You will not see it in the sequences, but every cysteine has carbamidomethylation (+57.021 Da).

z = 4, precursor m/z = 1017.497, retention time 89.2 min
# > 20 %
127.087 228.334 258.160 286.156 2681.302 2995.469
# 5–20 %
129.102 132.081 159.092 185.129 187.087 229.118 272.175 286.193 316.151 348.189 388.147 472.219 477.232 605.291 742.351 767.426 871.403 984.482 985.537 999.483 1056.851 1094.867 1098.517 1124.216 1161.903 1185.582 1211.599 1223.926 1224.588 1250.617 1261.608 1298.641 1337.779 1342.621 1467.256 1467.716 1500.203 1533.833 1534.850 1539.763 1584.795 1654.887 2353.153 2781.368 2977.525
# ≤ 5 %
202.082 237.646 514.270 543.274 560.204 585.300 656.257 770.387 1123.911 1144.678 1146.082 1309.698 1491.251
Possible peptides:
1. VWIDANSDGISQVSELHTLM(+15.99)SLDIQSLNLEHQENSK (highly likely)
Formula: C173H276N48O63S
Calculated mass: 4065.9590 Da
Matched intensity: 44%
Cleavages seen: 16 of 35
Neutral mass: 4065.959 Da
Order not shown by the fragments: V1-W2, I3-D4, N6-I10, S11-Q12, V13-L16, H17-D23, I24-Q25, N34-K36
Fragment matches: 348.189: y3; 477.232: y4; 605.291: y5; 742.351: y6; 871.403: y7; 984.482: y8; 1098.517: y9; 1211.599: y10; 1298.641: y11; 1539.763: y13; 770.387: y13++; 2353.153: y20; 2781.368: y24; 999.483: y26+++; 286.156: b2; 514.270: b4; 585.300: b5; 129.102: y1-H2O; 258.160: a2; 202.082: internal NS; 229.118: internal ID; 316.151: internal VSE; 388.147: internal DANS; 159.092: imm(W)

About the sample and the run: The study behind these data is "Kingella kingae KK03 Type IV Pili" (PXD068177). This sample is of Kingella kingae PYKK081 origin. Pili sheared from plate-grown bacteria, ultracentrifuged and ammonium sulfate precipitated; PreOmics iST in-solution LysC/trypsin digestion; nano UPLC on Orbitrap Exploris 480, data-dependent acquisition; MaxQuant search. Recorded for this sample: strain: KK03; genotype: wild type; material: purified type IV pili; medium: chocolate agar. For digestion, trypsin was used. Instrument of acquisition: Orbitrap Exploris 480.